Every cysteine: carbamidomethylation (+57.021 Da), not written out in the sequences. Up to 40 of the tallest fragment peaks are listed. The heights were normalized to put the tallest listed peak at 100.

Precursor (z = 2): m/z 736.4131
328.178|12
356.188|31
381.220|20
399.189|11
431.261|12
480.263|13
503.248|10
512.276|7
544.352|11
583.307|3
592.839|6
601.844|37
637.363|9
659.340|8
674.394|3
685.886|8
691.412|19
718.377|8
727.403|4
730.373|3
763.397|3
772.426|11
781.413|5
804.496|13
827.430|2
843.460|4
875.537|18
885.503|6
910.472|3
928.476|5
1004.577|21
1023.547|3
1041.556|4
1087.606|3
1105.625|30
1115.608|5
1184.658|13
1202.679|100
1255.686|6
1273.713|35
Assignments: int APTE at 399.189 | y4 at 431.261 | y5 at 544.352 | y11-H2O 2+ at 592.839 | y11 2+ at 601.844 | y12 2+ at 637.363 | int PTEALF at 659.340 | y6-NH3 at 674.394 | y13 2+ at 685.886 | y6 at 691.412 | parent-H2O 2+ at 727.403 | b8-H2O at 763.397 | b8 at 781.413 | y7 at 804.496 | y8 at 875.537 | b9-H2O at 910.472 | b9 at 928.476 | y9 at 1004.577 | b10-H2O at 1023.547 | b10 at 1041.556 | y10-H2O at 1087.606 | y10 at 1105.625 | y11-H2O at 1184.658 | y11 at 1202.679 | y12 at 1273.713
Sequences that fit:
#1 TPAPTEALFLLNGK [almost certain, 99%]
Modifications: none | Monoisotopic mass: 1470.8082 Da | Precursor mass error: +2.3 ppm | Explained intensity: 73% | Bonds covered: 10 of 13 | Observed mass: 1470.812 Da | Cleavage: one end was not made by the enzyme

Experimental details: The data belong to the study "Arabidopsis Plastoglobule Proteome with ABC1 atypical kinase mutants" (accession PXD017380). Organism(s): Arabidopsis thaliana. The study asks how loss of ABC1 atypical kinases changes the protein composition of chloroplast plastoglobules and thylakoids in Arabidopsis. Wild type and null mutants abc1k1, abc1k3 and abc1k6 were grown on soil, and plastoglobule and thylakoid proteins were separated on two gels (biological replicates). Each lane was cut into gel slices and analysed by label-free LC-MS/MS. Recorded for this sample: strain: Col-0; time: 2.5 weeks growth; medium: soil, 16 hour photoperiod. The proteins underwent trypsin digestion. For these measurements the instrument was Q Exactive.